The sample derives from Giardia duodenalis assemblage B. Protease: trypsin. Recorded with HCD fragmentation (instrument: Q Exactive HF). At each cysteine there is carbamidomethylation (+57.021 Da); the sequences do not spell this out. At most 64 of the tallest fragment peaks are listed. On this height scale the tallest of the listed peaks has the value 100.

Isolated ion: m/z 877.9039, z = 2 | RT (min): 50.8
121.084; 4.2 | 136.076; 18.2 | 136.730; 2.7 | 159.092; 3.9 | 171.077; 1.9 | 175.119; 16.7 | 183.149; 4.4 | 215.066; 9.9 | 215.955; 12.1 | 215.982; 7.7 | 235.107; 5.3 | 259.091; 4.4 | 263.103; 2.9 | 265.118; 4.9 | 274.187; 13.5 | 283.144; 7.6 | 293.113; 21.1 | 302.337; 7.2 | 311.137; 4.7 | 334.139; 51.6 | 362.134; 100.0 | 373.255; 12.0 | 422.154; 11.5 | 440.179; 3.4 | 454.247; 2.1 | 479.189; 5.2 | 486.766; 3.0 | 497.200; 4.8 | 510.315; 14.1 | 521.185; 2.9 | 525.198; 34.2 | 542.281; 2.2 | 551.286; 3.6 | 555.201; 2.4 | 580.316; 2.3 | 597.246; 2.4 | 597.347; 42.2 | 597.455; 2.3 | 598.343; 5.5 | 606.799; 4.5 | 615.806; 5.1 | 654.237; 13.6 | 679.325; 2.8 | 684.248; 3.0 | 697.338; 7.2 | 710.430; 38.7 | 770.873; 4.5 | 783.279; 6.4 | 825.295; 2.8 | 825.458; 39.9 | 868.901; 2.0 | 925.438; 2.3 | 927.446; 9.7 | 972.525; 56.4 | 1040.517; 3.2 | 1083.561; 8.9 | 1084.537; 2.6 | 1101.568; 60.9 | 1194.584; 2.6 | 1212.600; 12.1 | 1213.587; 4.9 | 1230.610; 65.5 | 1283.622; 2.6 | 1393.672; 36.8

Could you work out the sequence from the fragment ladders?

With a charge of 2+, the precursor at m/z 877.9039 amounts to 1753.793 Da as a neutral molecule.

The y series goes from the C-terminus, and its starting value is water plus a proton (19.018):
y1 175.119: +156.101 = R
y2 274.187: +99.068 = V
y3 373.255: +99.068 = V
y4 510.315: +137.060 = H
y5 597.347: +87.032 = S
y6 710.430: +113.083 = L/I
y7 825.458: +115.028 = D
y8 972.525: +147.067 = F
y9 1101.568: +129.043 = E
y10 1230.610: +129.042 = E
y11 1393.672: +163.062 = Y
The gap from the last y ion to the whole peptide (MH+) is 361.13, which corresponds to a gap, left open

The b ions, taken from the N-terminus, build up from a proton (1.007):
b? 215.066: +214.059 = a gap, left open
b? 362.134: +147.068 = F
b? 525.198: +163.064 = Y
b? 654.237: +129.039 = E
b? 783.279: +129.042 = E

Reading, N- to C-terminus: (214.059 Da)FYEEFDLSHVVR (unresolved stretches are given as masses). Read L as L or I.

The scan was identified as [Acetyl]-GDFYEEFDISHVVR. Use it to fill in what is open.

Gap 214.059 -> [Acetyl]-GD (214.059)
Total: 1753.795 Da calculated, 1753.793 Da from the precursor.

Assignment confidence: near certain, 99%
Ions assigned: 362.13 b3; 1230.61 y10; 1101.57 y9; 972.53 y8; 334.14 a3; 597.35 y5; 825.46 y7; 710.43 y6; 1393.67 y11; 525.20 b4; 293.11 internal-YE; 136.08 Y immonium; 175.12 y1; 510.32 y4; 654.24 b5; 274.19 y2; 1212.60 y10-H2O; 373.26 y3; 422.15 internal-YEE; 215.07 b2; 1083.56 y9-H2O; 283.14 internal-FY-CO; 697.34 y11(2+); 783.28 b6; 235.11 internal-DF-CO; 615.81 y10(2+); 1213.59 y10-NH3; 265.12 internal-YE-CO; 497.20 a4; 311.14 internal-FY; 606.80 y10-H2O(2+); 770.87 y12(2+); 259.09 internal-EE; 551.29 y9(2+); 440.18 internal-FYE; 486.77 y8(2+); 521.19 internal-EEFD; 263.10 internal-DF; 1084.54 y9-NH3; 580.32 y5-NH3; 542.28 y9-H2O(2+); 868.90 prec-H2O(2+)